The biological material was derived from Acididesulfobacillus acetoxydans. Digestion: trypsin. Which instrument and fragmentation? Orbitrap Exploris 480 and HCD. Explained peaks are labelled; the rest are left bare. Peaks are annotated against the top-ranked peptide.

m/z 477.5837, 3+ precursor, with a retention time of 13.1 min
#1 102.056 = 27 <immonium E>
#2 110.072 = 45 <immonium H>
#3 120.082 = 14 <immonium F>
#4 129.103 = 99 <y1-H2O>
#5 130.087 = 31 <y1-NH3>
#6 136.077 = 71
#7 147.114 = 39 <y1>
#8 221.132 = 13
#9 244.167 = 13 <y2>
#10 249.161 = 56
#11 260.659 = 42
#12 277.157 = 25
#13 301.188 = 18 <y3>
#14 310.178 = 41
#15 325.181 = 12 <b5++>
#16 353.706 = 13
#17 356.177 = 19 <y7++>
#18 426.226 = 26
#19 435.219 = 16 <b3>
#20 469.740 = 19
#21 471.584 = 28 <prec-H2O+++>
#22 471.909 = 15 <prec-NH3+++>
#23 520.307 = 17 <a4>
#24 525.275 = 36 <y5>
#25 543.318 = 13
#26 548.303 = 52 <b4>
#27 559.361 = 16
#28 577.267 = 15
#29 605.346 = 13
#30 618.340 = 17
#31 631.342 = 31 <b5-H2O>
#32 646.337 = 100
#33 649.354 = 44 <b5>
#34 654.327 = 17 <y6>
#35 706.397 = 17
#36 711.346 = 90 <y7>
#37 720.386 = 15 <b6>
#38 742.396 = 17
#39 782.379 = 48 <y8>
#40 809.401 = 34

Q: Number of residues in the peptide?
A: The peptide is 13 residues long.

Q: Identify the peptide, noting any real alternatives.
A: MRFLTAGESHGPK, probability 0.99

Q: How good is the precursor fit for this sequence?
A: Expected m/z 477.5785; deviation +10.9 ppm.

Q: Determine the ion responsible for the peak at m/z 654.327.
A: That's y6 at m/z 654.327, in other words the last 6 residues (ESHGPK), charge 1+.

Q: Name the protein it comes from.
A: Chorismate synthase (aroC, A0A8S0XXA5), residues 1 to 13.

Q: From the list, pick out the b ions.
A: b3, b4, b5 and b6.